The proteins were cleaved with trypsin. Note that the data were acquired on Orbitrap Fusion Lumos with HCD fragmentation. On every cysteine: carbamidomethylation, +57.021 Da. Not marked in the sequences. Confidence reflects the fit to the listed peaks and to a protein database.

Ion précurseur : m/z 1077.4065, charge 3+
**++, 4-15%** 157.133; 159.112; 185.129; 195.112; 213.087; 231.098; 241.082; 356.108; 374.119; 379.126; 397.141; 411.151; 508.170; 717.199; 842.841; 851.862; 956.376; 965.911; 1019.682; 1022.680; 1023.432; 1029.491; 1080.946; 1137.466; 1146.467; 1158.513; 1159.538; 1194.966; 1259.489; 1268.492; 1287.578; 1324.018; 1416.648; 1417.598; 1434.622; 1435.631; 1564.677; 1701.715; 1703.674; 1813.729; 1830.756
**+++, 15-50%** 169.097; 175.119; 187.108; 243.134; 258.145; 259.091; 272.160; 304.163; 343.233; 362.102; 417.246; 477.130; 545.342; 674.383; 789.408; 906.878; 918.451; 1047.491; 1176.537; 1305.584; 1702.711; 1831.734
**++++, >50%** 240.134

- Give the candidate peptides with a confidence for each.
  VSALEEDMDDVES(ph)S(ph)EEEEEEDEKLER
Confidence: 0.98

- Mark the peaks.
  240.134 b3-H2O; 169.097 b2-H2O; 674.383 y5; 175.119 y1; 1176.537 y9; 258.145 b3; 417.246 y3; 1047.491 y8; 918.451 y7; 789.408 y6; 243.134 int. LE; 545.342 y4; 1305.584 y10; 304.163 y2; 362.102 int. DMD; 477.130 int. DMDD; 187.108 b2; 272.160 int. SAL; 259.091 int. EE; 157.133 int. AL-CO; 241.082 int. EE-H2O; 356.108 int. EED-H2O; 159.112 a2; 374.119 int. EED; 185.129 int. AL; 1029.491 y8-H2O; 1435.631 y11 iso1; 1287.578 y10-H2O; 1434.622 y11; 231.098 int. EE-CO; 1417.598 y11-NH3

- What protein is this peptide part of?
  Pre-mRNA-splicing factor 38A (Prpf38a, Q4FK66), residues 181 to 206.

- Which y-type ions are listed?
  y1, y2, y3, y4, y5, y6, y7, y8, y9, y10 and y11.

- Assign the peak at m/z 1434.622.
  That peak, m/z 1434.622, is y11: the last 11 residues (EEEEEDEKLER), charge 1+.

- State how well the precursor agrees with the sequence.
  The computed m/z is 1077.4054; the error is therefore +1.1 ppm.